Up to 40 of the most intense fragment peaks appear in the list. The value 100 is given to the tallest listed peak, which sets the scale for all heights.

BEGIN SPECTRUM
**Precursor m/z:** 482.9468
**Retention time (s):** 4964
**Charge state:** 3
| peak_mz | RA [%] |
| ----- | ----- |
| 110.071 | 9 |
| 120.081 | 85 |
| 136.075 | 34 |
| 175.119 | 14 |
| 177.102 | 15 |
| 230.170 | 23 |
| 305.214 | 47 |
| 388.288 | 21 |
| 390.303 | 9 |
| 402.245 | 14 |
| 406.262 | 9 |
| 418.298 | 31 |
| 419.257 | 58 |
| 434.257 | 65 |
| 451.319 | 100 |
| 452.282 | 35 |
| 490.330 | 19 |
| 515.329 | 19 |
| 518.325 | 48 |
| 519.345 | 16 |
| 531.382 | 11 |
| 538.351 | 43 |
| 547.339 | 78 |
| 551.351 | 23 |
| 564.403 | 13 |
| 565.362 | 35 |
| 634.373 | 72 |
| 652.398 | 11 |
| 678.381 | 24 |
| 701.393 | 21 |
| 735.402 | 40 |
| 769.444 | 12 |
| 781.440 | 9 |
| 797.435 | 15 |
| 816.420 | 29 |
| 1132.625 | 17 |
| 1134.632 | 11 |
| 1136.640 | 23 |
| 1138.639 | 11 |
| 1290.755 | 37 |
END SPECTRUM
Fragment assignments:
175.119  y1 +R
402.245  y3 +LN
515.329  y4 +L
701.393  y6 +GE
816.420  y7 +D
419.257  b1 +[+304.2071]-N
518.325  b2 +V
490.330  a2
305.214  tag ion
Ranking:
  [+304.2071]-NVLDGELLNR (high, 98%)
PTMs: a TMTpro tag on the N-terminus
Monoisotopic mass: 1445.8163 Da
Precursor mass error: +1.6 ppm
Bond coverage: 7 of 9
Protein: Cleavage and polyadenylation specificity factor subunit 1 (Cpsf1, Q9EPU4)
Residues: 1395-1404
Protein's organism: Mus musculus
Residues the ladder does not order: G5-E6, L8-N9

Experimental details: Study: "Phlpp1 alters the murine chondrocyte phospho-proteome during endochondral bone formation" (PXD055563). The sample is from Mus musculus. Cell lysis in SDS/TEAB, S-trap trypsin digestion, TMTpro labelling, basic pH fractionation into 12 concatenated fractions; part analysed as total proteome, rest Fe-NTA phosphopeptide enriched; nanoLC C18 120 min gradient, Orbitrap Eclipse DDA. The peptides come from proteins digested with trypsin.